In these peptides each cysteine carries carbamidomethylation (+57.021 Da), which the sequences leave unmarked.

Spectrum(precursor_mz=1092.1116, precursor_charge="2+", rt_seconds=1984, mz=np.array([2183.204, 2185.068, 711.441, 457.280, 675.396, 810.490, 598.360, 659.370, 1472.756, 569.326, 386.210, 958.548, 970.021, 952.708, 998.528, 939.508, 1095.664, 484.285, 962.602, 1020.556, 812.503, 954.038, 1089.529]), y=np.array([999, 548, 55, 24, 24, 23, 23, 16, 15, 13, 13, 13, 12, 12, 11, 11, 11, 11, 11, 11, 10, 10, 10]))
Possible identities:
1. AKADVILVAGGVGGTGASPQTSVK	0.60
Precursor neutral mass: 2182.209 Da
Annotated peaks:
2183.204: prec
711.441: b(7)
598.360: b(6)
659.370: y(6)
1472.756: y(17)
386.210: b(4)

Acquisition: Species: Caulobacter vibrioides NA1000. Sample conditions: strain: NA1000; material: whole cells. The enzyme used for digestion was trypsin. Run on timsTOF Pro.